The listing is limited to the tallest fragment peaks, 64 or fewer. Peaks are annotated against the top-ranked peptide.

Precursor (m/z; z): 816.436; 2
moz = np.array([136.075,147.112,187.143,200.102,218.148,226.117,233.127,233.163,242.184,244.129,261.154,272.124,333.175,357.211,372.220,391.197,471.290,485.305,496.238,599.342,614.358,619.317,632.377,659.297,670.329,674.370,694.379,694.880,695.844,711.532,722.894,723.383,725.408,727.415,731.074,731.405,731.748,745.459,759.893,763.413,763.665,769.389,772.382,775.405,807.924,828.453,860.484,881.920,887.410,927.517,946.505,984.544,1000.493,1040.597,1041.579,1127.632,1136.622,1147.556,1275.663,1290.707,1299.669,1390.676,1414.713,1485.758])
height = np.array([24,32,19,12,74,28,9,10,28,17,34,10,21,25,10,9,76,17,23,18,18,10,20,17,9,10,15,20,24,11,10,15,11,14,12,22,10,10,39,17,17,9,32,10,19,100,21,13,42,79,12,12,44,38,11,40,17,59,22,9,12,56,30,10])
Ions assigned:
136.075,Imm-Y
147.112,y1
218.148,y2
242.184,b2
244.129,int KD
333.175,y3
357.211,b3
372.220,int KDK
391.197,int DKF
485.305,b4
496.238,y4
614.358,b5-18
632.377,b5
659.297,y5
695.844,y11(2+)
745.459,b6
759.893,y12(2+)
772.382,y6
807.924,precursor-17(2+)
860.484,b7
887.410,y7
1000.493,y8
1136.622,b9
1147.556,y9
1275.663,y10
1390.676,y11
1414.713,b11
1485.758,b12
Match: IKDKFLDLYYDAK (high)
Modified residues: none | Matched intensity: 50% | Bond coverage: 12 of 12 | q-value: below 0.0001 | Observed mass: 1630.857 Da | Order taken from the database: none
Further peaks fit a co-eluting peptide: STGPYSLVTQQPLGGK [z=2] - y3 261.154, y5 471.290, y8 828.453, y9 927.517, y10 1040.597, y11 1127.632, y12 1290.707

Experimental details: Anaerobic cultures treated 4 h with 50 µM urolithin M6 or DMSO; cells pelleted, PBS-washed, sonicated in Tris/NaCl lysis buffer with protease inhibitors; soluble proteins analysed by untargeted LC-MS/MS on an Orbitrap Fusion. Sample conditions: material: cell lysate; treatment: vehicle (DMSO); time: 4 h. Proteolytic enzyme: trypsin. Analysis was carried out on Orbitrap Fusion.